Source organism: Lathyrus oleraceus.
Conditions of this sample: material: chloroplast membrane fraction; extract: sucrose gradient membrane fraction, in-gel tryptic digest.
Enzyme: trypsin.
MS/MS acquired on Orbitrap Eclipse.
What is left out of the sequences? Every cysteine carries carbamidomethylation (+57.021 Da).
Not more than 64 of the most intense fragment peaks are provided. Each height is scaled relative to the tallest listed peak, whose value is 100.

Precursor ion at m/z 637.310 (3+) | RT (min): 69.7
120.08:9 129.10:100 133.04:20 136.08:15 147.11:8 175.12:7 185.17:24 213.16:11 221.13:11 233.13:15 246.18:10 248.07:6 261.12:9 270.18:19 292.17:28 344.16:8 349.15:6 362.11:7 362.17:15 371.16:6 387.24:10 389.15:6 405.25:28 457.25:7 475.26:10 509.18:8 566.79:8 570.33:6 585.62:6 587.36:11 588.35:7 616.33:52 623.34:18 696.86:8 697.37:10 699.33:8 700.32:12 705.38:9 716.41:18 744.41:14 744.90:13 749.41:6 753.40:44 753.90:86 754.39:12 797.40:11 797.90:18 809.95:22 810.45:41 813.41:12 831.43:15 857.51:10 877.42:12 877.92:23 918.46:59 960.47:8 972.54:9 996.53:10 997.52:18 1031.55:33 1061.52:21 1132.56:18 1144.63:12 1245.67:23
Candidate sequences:
1. GVCSNFLCDLKPGSEVK	0.99
Chemical formula: C81H132N22O27S2; Explained intensity: 32%; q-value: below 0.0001; Neutral mass: 1908.908 Da
Fragment matches: 120.08: immonium F | 129.10: a2+ | 133.04: immonium C(cam) | 147.11: y1+ | 246.18: y2+ | 349.15: internal SNF | 362.11: internal CSN | 371.16: internal PGSE | 389.15: internal LCD | 509.18: internal CSNF | 566.79: y10++ | 616.33: y6+ | 696.86: y12++ | 697.37: y12++ isotope | 797.40: y14++ | 797.90: y14++ isotope | 857.51: y8+ | 877.42: y15++ | 877.92: y15++ isotope | 972.54: y9+ | 1132.56: y10+